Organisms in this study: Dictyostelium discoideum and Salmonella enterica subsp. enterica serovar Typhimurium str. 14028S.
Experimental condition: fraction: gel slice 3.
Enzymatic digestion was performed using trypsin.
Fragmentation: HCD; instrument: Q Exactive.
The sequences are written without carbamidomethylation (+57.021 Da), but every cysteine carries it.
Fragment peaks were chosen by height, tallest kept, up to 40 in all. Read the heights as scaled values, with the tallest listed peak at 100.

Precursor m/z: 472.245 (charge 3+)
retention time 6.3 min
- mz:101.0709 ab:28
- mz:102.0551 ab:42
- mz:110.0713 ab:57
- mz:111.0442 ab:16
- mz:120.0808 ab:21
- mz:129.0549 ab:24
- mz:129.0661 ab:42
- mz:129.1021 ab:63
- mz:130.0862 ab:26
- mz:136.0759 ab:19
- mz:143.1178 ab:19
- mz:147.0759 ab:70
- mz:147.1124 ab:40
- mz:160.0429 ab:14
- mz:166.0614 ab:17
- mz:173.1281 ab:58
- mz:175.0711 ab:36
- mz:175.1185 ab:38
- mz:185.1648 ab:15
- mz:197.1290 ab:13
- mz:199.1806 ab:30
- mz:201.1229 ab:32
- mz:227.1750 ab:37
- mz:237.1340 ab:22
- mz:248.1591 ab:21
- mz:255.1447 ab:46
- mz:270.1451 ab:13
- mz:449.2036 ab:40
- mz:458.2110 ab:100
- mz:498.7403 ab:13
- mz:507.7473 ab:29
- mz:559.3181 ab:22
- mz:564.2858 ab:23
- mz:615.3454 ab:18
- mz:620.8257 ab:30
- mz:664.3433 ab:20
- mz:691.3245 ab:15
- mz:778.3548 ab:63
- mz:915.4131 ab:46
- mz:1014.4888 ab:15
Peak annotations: [(101.0709, "immonium Q"), (102.0551, "immonium E"), (110.0713, "immonium H"), (129.1021, "y(1)-H2O"), (130.0862, "y(1)-NH3"), (147.0759, "a(2)"), (147.1124, "y(1)"), (173.1281, "internal-SL-CO"), (175.0711, "b(2)"), (199.1806, "internal-LL-CO"), (201.1229, "internal-SL"), (227.1750, "internal-LL"), (237.1340, "internal-VH"), (248.1591, "y(2)"), (270.1451, "b(3)-H2O"), (449.2036, "y(8)-H2O^2+"), (458.2110, "y(8)^2+"), (498.7403, "y(9)-H2O^2+"), (507.7473, "y(9)^2+"), (564.2858, "y(10)^2+"), (620.8257, "y(11)^2+"), (664.3433, "y(12)^2+"), (691.3245, "y(6)"), (778.3548, "y(7)"), (915.4131, "y(8)"), (1014.4888, "y(9)")]
ID: SSLLVHSDAEQTK (99%)
PTMs: none | Chemical formula: C59H99N17O23 | Theoretical neutral mass: 1413.7100 Da | Backbone bonds with an ion: 9 of 12 | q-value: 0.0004 | Protein match: Myosin-I heavy chain (myoI, Q9U1M8) | Species: Dictyostelium discoideum | Order not fixed by the main ion series: D8-Q11